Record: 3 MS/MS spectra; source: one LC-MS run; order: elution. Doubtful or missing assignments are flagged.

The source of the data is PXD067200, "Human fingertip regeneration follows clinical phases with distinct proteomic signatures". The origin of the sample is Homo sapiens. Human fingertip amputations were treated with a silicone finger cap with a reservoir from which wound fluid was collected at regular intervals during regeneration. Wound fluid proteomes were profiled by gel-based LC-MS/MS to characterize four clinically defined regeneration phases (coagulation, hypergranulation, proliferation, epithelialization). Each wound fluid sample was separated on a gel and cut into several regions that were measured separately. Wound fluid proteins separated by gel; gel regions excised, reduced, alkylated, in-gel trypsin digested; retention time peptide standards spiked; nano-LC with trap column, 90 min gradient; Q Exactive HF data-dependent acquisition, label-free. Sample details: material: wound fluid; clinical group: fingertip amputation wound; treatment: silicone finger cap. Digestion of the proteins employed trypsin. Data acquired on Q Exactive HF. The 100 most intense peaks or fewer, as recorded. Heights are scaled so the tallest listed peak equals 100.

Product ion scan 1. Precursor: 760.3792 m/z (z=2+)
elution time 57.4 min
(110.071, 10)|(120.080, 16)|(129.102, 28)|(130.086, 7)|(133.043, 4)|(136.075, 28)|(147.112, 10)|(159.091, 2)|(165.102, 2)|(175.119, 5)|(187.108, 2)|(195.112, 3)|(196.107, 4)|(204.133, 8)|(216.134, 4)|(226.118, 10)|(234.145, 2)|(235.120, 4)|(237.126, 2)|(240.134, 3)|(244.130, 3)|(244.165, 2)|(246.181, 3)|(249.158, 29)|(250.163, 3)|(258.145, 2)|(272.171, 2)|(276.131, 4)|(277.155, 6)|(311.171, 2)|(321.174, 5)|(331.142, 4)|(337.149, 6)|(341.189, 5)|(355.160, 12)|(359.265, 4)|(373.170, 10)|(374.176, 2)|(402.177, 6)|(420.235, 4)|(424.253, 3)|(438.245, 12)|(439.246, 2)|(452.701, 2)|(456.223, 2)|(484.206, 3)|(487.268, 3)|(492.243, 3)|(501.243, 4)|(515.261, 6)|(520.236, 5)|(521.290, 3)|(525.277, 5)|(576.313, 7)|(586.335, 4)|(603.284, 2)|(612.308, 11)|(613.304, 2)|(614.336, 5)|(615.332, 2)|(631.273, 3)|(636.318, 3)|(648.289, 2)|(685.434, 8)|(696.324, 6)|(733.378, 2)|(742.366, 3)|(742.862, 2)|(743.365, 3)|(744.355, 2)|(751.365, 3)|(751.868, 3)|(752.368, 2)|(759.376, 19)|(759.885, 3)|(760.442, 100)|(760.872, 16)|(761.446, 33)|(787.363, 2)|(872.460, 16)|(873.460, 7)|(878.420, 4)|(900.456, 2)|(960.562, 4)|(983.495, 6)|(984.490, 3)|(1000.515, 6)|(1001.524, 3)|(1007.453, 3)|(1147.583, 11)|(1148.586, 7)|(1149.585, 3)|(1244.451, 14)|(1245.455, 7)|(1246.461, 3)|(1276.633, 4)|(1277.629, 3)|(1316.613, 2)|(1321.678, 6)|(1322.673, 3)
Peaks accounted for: 147.112 is y1+, 204.133 is y2+, 341.189 is y3+, 438.245 is y4+, 525.277 is y5+, 612.308 is y6+, 872.460 is y8+, 1000.515 is y9+, 1147.583 is y10+, 1276.633 is y11+, 244.130 is b2+, 373.170 is b3+, 520.236 is b4+, 648.289 is b5+, 1316.613 is b11+, 129.102 is y1-H2O+, 130.086 is y1-NH3+, 187.108 is y2-NH3+, 420.235 is y4-H2O+, 983.495 is y9-NH3+, 492.243 is y9-NH3++, 226.118 is b2-H2O+, 355.160 is b3-H2O+, 631.273 is b5-NH3+, 743.365 is b6-H2O+, 744.355 is b6-NH3+, 216.134 is a2+, 751.365 is p-H2O++, 751.868 is p-NH3++, 235.120 is PH internal, 240.134 is KE-H2O internal, 258.145 is KE internal, 276.131 is FQ internal, 110.071 is imm H, 120.080 is imm F, 374.176 is b3+ 13C, 439.246 is y4+ 13C, 752.368 is p-NH3++ 13C, 873.460 is y8+ 13C, 984.490 is y9-NH3+ 13C, 1001.524 is y9+ 13C, 1148.586 is y10+ 13C, 1149.585 is y10+ 13C2, 1277.629 is y11+ 13C
Interpretation: [Formyl]-SKEFQLFSSPHGK
Posterior probability: 80%
Lower-ranked matches: SK[Formyl]EFQLFSSPHGK (5%)

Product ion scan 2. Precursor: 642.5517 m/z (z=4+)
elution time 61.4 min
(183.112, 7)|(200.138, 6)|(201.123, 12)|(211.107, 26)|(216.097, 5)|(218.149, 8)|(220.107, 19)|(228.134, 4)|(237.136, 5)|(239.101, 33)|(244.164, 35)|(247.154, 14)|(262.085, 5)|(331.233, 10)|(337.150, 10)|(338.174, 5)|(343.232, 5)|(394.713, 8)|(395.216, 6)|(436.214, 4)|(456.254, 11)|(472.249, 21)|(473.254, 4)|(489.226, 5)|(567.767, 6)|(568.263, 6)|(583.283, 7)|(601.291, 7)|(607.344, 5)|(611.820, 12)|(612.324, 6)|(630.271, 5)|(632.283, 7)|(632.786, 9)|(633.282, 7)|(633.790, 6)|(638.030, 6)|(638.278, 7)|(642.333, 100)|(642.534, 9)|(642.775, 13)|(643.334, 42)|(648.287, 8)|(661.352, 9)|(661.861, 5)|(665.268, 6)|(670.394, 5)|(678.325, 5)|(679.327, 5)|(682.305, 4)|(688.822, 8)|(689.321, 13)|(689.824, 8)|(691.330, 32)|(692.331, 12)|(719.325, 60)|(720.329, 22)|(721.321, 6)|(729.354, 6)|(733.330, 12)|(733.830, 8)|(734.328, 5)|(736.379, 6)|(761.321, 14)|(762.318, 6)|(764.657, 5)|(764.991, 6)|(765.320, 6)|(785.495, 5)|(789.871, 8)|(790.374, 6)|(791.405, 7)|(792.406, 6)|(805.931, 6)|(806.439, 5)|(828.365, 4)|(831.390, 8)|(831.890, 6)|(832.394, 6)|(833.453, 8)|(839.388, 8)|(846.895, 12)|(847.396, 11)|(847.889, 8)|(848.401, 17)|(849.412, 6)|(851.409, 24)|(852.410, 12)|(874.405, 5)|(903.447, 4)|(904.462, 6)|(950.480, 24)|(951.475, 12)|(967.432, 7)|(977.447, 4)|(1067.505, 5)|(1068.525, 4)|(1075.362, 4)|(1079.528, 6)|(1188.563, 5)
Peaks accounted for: 472.249 is y4+, 601.291 is y5+, 761.321 is y6+, 874.405 is y7+, 567.767 is b9++, 583.283 is y5-H2O+, 638.278 is p-NH3++++, 473.254 is y4+ 13C, 762.318 is y6+ 13C
Interpretation: K[Acetyl]DSSLC[Carbamidomethyl]KLC[Carbamidomethyl]MGSGLNLC[Carbamidomethyl]EPNNK
Posterior probability: 25%
Lower-ranked matches: KDSSLC[Carbamidomethyl]K[Acetyl]LC[Carbamidomethyl]MGSGLNLC[Carbamidomethyl]EPNNK (10%); something else (65%)

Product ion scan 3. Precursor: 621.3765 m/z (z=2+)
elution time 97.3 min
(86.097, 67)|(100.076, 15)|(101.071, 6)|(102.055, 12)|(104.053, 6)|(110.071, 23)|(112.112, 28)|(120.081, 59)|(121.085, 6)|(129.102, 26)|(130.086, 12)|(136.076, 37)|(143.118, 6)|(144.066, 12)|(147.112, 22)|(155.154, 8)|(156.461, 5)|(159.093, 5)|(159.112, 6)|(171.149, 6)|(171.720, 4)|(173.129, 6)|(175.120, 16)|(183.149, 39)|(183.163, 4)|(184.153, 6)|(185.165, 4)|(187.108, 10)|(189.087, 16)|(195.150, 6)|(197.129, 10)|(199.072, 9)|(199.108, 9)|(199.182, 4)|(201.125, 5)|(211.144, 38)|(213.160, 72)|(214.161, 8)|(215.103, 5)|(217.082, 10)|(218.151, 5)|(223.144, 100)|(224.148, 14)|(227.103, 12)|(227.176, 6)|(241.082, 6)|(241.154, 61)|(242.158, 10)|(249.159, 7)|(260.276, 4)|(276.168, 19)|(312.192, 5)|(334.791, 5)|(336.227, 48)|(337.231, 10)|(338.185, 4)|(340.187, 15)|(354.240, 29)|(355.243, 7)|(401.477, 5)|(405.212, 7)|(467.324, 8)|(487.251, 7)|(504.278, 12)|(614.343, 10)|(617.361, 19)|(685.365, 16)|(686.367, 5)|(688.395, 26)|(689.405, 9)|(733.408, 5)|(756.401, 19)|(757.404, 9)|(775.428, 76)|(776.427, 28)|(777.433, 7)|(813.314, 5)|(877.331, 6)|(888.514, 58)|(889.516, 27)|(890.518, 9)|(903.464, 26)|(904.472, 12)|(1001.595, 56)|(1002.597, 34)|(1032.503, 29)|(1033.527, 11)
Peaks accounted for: 175.120 is y1+, 276.168 is y2+, 405.212 is y3+, 504.278 is y4+, 617.361 is y5+, 688.395 is y6+, 775.428 is y7+, 888.514 is y8+, 1001.595 is y9+, 241.154 is b2+, 354.240 is b3+, 467.324 is b4+, 487.251 is y4-NH3+, 223.144 is b2-H2O+, 336.227 is b3-H2O+, 112.112 is a1+, 213.160 is a2+, 173.129 is LS-CO internal, 199.182 is LL-CO internal, 201.125 is LS internal, 227.176 is LL internal, 86.097 is imm L/I, 102.055 is imm E, 214.161 is a2+ 13C, 224.148 is b2-H2O+ 13C, 242.158 is b2+ 13C, 337.231 is b3-H2O+ 13C, 355.243 is b3+ 13C, 689.405 is y6+ 13C, 776.427 is y7+ 13C, 777.433 is y7+ 13C2, 889.516 is y8+ 13C, 890.518 is y8+ 13C2, 1002.597 is y9+ 13C
Interpretation: [Delta:H(2)C(2)]-ITLLSALVETR
Posterior probability: 80%
Lower-ranked matches: something else (20%)